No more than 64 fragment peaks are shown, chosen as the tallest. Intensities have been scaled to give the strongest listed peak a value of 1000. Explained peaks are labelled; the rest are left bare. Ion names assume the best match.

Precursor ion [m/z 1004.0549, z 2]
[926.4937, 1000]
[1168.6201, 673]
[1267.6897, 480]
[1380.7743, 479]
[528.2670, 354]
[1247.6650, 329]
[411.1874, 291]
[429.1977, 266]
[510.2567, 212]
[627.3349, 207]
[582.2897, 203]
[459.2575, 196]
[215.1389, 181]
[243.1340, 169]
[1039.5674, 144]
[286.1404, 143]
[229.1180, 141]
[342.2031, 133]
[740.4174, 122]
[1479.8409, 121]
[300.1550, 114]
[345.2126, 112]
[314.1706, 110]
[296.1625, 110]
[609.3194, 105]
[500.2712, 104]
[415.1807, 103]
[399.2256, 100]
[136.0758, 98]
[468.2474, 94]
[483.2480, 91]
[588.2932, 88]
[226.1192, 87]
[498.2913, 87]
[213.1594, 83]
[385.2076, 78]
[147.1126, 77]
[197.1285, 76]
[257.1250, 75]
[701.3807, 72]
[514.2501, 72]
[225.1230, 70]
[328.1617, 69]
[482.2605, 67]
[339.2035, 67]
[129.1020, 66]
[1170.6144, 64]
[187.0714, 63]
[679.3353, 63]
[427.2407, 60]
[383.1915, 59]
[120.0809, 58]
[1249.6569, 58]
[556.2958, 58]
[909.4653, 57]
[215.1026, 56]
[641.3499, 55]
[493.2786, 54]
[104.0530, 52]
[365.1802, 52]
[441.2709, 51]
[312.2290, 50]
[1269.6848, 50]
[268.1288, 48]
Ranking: no reliable match
Precursor neutral mass: 2006.095 Da

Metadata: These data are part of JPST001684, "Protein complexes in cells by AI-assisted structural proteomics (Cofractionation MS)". Organism: Bacillus subtilis subsp. subtilis str. 168. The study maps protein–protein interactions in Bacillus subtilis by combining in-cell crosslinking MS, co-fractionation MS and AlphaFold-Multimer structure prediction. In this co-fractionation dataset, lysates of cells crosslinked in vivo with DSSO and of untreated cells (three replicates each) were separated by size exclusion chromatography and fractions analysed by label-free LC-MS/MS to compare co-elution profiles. Recorded for this sample: strain: 168. Protease used: trypsin. Mass spectrometer: Q Exactive.